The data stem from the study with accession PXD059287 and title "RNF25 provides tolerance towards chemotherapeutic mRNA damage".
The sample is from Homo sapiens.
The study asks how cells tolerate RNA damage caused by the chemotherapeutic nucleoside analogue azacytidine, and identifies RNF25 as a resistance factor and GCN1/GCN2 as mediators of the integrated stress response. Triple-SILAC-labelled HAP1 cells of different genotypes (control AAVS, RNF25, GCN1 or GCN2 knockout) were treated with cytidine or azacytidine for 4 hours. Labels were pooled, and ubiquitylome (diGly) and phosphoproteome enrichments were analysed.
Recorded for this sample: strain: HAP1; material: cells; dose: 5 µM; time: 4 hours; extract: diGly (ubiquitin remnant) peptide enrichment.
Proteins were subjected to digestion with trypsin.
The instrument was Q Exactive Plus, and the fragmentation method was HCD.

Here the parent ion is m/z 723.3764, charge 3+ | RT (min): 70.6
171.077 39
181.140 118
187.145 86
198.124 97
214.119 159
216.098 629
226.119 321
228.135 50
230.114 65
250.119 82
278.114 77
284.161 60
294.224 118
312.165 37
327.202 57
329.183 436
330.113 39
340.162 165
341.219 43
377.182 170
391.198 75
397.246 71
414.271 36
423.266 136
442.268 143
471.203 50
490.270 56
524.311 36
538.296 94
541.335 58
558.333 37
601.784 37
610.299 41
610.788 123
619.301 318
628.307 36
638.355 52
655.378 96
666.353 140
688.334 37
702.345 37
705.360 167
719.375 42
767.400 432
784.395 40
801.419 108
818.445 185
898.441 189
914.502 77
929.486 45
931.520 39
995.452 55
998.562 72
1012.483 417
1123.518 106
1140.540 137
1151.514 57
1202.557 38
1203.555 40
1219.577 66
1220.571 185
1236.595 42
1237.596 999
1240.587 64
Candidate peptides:
  TNLIVNYLPQNMTQDELR[+6.0201] (prob. 99%)
PTMs: a heavy SILAC label on R18; Formula: C87[13C]6H152N26O31S; Error: +1.6 ppm; Matched intensity: 86%; Cleavages seen: 16 of 17; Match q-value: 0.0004; Taxon: Homo sapiens; Neutral mass: 2167.107 Da; Residues the ladder does not order: T1-N2
Assigned peaks:
  181.140 y1
  198.124 internal PQ-CO
  214.119 internal VN
  216.098 b2
  226.119 internal PQ
  228.135 internal NL
  230.114 internal TQ
  250.119 internal NY-CO
  278.114 internal NY
  294.224 y2
  327.202 internal IVN
  329.183 b3
  340.162 internal PQN
  341.219 internal NLI
  377.182 internal VNY
  391.198 internal NYL
  414.271 a4
  423.266 y3
  442.268 b4
  471.203 internal PQNM
  490.270 internal IVNY
  524.311 b5-NH3
  538.296 y4
  541.335 b5
  610.299 y10-H2O++
  610.788 y10-NH3++
  619.301 y10++
  638.355 b6-NH3
  655.378 b6
  666.353 y5
  767.400 y6
  801.419 b7-NH3
  818.445 b7
  898.441 y7
  914.502 b8-NH3
  931.520 b8
  995.452 y8-NH3
  1012.483 y8
  1123.518 y9-NH3
  1140.540 y9
  1219.577 y10-H2O
  1220.571 y10-NH3
  1237.596 y10